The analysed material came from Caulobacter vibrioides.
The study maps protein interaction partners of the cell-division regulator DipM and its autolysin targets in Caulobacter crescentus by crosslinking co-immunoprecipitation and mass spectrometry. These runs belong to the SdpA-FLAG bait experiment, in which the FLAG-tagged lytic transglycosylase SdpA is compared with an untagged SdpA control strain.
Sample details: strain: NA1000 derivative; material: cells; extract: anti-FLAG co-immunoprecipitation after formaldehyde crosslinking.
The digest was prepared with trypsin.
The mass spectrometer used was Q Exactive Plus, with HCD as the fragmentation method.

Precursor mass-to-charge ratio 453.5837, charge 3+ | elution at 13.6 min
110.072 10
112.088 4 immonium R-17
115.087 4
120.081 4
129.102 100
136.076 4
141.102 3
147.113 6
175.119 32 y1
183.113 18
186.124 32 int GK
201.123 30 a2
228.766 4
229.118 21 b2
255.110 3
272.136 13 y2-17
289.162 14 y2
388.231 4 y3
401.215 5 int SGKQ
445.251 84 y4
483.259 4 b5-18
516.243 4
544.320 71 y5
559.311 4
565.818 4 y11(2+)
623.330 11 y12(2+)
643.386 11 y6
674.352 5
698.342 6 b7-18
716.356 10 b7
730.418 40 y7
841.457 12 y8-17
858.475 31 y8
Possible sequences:
#1 IDSGKQSVVGVNR (0.99)
Modified residues: none | Elemental formula: C56H99N19O20 | Mass error: -1.5 ppm | Share of listed intensity explained: 72% | Backbone bonds with an ion: 10 of 12 | Species: Caulobacter vibrioides